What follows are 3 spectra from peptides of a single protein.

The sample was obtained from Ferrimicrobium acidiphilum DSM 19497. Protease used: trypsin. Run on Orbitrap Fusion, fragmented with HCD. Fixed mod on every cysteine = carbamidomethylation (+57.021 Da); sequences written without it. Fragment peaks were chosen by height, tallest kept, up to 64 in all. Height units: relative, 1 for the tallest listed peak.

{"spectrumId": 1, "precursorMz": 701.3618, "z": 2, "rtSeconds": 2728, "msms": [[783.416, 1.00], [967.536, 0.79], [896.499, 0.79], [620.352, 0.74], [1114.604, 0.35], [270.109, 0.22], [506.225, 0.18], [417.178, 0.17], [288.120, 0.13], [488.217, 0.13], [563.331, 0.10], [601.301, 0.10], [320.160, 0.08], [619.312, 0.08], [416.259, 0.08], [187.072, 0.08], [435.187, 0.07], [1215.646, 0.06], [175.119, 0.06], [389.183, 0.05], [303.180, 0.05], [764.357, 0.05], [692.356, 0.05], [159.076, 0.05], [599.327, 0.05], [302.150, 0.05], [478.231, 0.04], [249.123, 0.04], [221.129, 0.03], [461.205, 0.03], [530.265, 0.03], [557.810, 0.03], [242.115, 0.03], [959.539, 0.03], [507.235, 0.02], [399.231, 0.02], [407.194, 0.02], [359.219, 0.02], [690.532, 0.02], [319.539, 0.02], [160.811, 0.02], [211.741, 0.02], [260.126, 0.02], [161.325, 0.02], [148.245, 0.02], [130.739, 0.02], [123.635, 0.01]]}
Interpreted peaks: 175.119: y1 +R | 303.180: y2 +Q | 416.259: y3 +L | 563.331: y4 +F | 620.352: y5 +G | 783.416: y6 +Y | 896.499: y7 +L | 967.536: y8 +A | 1114.604: y9 +F | 557.810: y9++ | 1215.646: y10 +T | 187.072: b2 +DA | 288.120: b3 +T | 435.187: b4 +F | 506.225: b5 +A | 619.312: b6 +L | 399.231: y3-NH3 | 599.327: y10-H2O++ | 270.109: b3-H2O | 417.178: b4-H2O | 488.217: b5-H2O | 601.301: b6-H2O | 764.357: b7-H2O | 159.076: a2 | 260.126: a3 | 407.194: a4 | 478.231: a5 | 692.356: prec-H2O++ | 221.129: TF-CO internal | 249.123: TF internal | 302.150: ATF-H2O internal | 320.160: ATF internal
Candidate sequences:
* DATFALYGFLQR - almost certain, 99%

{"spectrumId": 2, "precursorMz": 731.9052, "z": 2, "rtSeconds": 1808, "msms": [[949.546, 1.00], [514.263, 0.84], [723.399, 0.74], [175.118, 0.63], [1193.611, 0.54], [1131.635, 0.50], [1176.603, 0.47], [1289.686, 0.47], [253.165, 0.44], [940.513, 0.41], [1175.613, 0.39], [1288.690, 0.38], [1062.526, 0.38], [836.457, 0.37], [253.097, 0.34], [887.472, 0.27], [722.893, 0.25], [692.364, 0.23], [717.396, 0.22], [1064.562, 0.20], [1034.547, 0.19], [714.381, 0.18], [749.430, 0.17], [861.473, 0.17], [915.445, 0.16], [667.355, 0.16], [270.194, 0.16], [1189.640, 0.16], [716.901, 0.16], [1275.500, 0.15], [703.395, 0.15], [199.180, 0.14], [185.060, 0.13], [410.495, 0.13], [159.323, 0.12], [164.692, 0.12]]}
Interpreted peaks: 175.118: y1 +R | 749.430: y7 | 836.457: y8 +S | 949.546: y9 +L | 1064.562: y10 +D | 1193.611: y11 +E | 270.194: b2 +IR | 514.263: b4 +ED | 714.381: b6 +LS | 915.445: b9 +SGG | 1062.526: b10 +F | 1175.613: b11 +I | 1288.690: b12 +L | 1176.603: y11-NH3 | 253.165: b2-NH3 | 722.893: prec-H2O++ | 723.399: prec-NH3++ | 1289.686: b12 iso1
Candidate sequences:
* IREDLSSGGFILR - almost certain, 99%

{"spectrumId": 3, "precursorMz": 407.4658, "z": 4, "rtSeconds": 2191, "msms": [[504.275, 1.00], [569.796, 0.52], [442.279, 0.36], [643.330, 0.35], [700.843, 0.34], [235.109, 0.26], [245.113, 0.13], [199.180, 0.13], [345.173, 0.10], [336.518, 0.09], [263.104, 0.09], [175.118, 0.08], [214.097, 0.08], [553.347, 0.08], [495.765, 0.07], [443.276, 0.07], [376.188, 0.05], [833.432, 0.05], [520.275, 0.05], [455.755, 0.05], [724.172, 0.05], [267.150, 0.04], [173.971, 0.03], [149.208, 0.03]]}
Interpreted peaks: 175.118: y1 +R | 504.275: y8++ | 336.518: y8+++ | 569.796: y9++ +M | 643.330: y10++ +F | 700.843: y11++ +D | 495.765: y8-NH3++ | 199.180: a2 | 235.109: DF-CO internal | 263.104: DF internal | 376.188: LDF internal
Candidate sequences:
* LLDFMPIREEHAR - almost certain, 99%

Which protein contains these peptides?
Trehalase (FEAC_05640, A0A0D8FX71).

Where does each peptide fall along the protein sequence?
LLDFMPIREEHAR (87-99), DATFALYGFLQR (266-277), IREDLSSGGFILR (487-499).

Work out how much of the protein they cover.
Sequence coverage: 38/595 residues, 6%.